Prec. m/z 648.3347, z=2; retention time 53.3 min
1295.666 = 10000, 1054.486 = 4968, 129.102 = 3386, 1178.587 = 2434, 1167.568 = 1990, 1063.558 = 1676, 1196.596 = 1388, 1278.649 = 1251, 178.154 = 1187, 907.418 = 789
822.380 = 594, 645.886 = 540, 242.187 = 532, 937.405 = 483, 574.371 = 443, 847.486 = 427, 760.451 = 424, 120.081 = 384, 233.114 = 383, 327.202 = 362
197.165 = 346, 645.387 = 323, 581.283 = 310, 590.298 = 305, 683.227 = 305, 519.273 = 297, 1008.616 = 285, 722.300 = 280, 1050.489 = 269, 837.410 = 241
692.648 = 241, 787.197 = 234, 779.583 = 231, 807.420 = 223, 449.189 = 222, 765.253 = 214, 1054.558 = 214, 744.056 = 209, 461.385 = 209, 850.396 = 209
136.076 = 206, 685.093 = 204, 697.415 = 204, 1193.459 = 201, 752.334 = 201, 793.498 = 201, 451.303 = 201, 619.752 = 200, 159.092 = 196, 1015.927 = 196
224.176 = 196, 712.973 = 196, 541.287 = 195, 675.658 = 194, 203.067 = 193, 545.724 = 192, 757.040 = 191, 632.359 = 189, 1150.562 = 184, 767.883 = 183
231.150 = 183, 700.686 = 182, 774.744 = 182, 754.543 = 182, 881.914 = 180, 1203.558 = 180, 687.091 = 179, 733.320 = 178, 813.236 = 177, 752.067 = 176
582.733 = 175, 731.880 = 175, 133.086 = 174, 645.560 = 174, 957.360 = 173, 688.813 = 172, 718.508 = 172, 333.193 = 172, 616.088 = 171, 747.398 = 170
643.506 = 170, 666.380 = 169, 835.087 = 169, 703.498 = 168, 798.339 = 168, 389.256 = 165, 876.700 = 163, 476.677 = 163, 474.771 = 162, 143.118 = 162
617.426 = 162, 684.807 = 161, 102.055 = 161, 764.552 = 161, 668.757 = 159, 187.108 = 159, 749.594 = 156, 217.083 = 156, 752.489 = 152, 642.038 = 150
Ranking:
1. KLFGKWSTDDV, probability 99%
Mods: none
Formula: C60H90N14O18
Calculated mass: 1294.6558 Da
Precursor error: -0.7 ppm
Share of listed intensity explained: 54%
Source protein: Small ribosomal subunit protein uS7 (RPS5, P46782)
Residues: 18-28
Observed mass: 1294.655 Da
Residues the ladder does not order: none
Peak identities: 233.114 [y2], 449.189 [y4], 722.300 [y6], 850.396 [y7], 907.418 [y8], 1054.486 [y9], 1167.568 [y10], 242.187 [b2], 389.256 [b3], 574.371 [b5], 760.451 [b6], 847.486 [b7], 474.771 [b8++], 1063.558 [b9], 1178.587 [b10], 224.176 [b2-H2O], 581.283 [b10-NH3++], 1295.666 [p], 333.193 [int(FGK)], 519.273 [int(FGKW)], 120.081 [Imm-F], 159.092 [Imm-W]

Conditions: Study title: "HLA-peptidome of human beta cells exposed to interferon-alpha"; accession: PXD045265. The sample was prepared from Homo sapiens. The sample: strain: ECN90 beta-cell line; material: pancreatic beta cells; treatment: interferon-alpha; fraction: odd HPLC fractions pool. Keep in mind that nobody digested this sample with a protease before measuring it. Acquisition was done on Q Exactive HF.